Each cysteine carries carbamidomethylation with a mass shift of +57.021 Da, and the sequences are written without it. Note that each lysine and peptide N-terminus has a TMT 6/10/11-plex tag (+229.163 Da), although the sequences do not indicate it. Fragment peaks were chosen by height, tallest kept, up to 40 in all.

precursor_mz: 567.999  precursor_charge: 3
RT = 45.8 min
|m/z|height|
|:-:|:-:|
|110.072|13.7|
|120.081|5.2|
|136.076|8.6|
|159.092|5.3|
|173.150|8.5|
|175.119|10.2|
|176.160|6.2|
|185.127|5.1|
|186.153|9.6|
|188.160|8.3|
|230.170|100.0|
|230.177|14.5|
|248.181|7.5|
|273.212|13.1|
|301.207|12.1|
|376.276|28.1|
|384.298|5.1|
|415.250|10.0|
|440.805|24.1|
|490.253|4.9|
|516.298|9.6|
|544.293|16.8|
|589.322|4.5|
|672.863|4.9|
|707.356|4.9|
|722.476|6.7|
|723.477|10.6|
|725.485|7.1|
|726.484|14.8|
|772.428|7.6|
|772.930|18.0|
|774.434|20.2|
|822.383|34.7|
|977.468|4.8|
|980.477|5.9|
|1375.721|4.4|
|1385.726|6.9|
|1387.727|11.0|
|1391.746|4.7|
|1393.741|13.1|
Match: ANEYDFKK - 99%
Modified residues: only the fixed ones
Calculated monoisotopic mass: 1700.9706 Da
Matched intensity: 52%
Bonds covered: 6 of 7
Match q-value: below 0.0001
Protein match: Nuclear pore complex protein Nup133 (NUP133, Q8WUM0)
Order not shown by the fragments: F6-K7
Matched peaks:
- intact tag, 230.170
- b5, 822.383
- y1, 376.276
- y3(2+), 440.805
- b3, 544.293
- a1, 273.212
- b1, 301.207
- b2, 415.250
- a3, 516.298
- immonium Y, 136.076
- immonium F, 120.081
- b4, 707.356

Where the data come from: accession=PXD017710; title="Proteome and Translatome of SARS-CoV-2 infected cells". Derived from Homo sapiens. Experimental condition: run type: fraction series; material: cells; fraction: 4. Digest: trypsin. Instrument: Q Exactive HF; fragmentation: HCD.